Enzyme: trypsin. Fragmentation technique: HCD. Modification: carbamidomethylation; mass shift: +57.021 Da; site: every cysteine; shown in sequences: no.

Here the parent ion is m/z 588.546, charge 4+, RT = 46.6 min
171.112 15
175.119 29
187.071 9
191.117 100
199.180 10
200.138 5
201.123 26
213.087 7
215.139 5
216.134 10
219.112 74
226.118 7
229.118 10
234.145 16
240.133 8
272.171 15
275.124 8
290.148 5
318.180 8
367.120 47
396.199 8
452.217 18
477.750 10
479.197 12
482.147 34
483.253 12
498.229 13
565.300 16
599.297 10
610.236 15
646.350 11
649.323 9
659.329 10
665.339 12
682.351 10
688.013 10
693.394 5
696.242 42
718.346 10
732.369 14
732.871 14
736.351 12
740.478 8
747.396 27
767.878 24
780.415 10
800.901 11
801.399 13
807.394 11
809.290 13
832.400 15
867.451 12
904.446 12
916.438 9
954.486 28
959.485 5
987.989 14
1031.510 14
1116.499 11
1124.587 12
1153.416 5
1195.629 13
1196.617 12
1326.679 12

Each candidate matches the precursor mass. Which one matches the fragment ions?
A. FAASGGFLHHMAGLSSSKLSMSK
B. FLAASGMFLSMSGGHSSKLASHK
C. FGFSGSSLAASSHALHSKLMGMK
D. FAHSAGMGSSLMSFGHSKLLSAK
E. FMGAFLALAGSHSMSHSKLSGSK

A.

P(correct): 0.99
Fragment matches:
ion	m/z
y2+	234.145
y4+	452.217
y5+	565.300
y6+	693.394
y7+	780.415
y8+	867.451
y9+	954.486
y9++	477.750
y11+	1124.587
y12+	1195.629
y13+	1326.679
y14++	732.369
y15++	800.901
y18++	959.485
y19++	987.989
y20++	1031.510
y20+++	688.013
b2+	219.112
b3+	290.148
y2-H2O+	216.134
a2+	191.117
internal GL	171.112
internal LS	201.123
internal HH	275.124
internal GFL	318.180
y14++ isotope	732.871
y15++ isotope	801.399